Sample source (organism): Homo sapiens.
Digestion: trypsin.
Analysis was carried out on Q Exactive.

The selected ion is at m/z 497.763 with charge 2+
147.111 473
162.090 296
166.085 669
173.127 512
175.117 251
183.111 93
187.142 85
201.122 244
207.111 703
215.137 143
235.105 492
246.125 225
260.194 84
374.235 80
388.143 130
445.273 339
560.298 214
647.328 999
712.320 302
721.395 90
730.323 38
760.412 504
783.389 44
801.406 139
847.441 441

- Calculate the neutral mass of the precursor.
  993.511 Da, i.e. (m/z − 1.00728) × 2.

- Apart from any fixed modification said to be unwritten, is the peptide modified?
  Yes, the peptide is modified: deamidation on N5.

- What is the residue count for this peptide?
  It has 9 residues.

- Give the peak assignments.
  147.111: y1 | 260.194: y2 | 374.235: y3 | 445.273: y4 | 560.298: y5 | 647.328: y6 | 760.412: y7 | 847.441: y8 | 235.105: b2 | 207.111: a2 | 173.127: SI-28 internal | 183.111: SI-18 internal | 201.122: SI internal | 388.143: SN[+0.9840]AN internal

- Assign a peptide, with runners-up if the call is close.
  FSISN[+0.9840]ANIK
Confidence: confident, 98%

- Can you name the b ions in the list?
  b2.

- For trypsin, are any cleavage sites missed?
  No missed cleavages.

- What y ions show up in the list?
  y1, y2, y3, y4, y5, y6, y7 and y8.